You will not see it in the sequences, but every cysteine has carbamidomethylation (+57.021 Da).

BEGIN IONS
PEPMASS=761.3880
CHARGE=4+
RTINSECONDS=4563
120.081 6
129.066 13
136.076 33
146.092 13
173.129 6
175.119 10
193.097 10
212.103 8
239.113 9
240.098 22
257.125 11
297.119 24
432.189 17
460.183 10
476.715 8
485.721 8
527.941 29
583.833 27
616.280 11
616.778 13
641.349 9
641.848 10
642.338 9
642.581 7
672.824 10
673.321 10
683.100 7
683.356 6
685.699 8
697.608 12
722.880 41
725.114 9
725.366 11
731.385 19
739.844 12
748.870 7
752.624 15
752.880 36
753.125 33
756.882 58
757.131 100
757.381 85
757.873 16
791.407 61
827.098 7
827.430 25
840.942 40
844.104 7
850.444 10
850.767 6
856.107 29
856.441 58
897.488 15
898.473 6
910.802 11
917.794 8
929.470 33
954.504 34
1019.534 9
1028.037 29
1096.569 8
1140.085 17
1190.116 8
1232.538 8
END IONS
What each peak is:
- Imm-F, 120.081
- Imm-Y, 136.076
- y1, 175.119
- b2-H2O, 239.113
- b2-NH3, 240.098
- b2, 257.125
- b3-NH3, 297.119
- b4-NH3, 460.183
- b9-H2O^2, 485.721
- y13^3, 527.941
- y10^2, 583.833
- b11-H2O^2, 616.280
- b11-H2O^2+i, 616.778
- y11^2, 641.349
- y11^2+i, 641.848
- b12-H2O^2, 672.824
- b12-H2O^2+i, 673.321
- y23^4, 683.100
- y23^4+i, 683.356
- y17^3, 685.699
- y12^2, 722.880
- y18^3, 731.385
- parent-H2O^4, 756.882
- parent-NH3^4, 757.131
- parent-NH3^4+i, 757.381
- y13^2, 791.407
- y21^3, 827.098
- y14^2, 840.942
- y22^3, 856.107
- y22^3+i, 856.441
- y15^2, 897.488
- y24^3, 929.470
- y16^2, 954.504
- y17-NH3^2, 1019.534
- y17^2, 1028.037
- y18^2, 1096.569
- y19^2, 1140.085
- b11-NH3, 1232.538
Top candidate: QQGYSTVSHFNIVHYDCHLAAVRLAR
P(correct): 0.90
Mass error: +6.1 ppm
Matched intensity: 74%
Backbone bonds with an ion: 15 of 25
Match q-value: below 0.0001
Measured neutral mass: 3041.523 Da

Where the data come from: Protein cleavage by trypsin. Spectra were recorded on Orbitrap Exploris 480 using HCD fragmentation.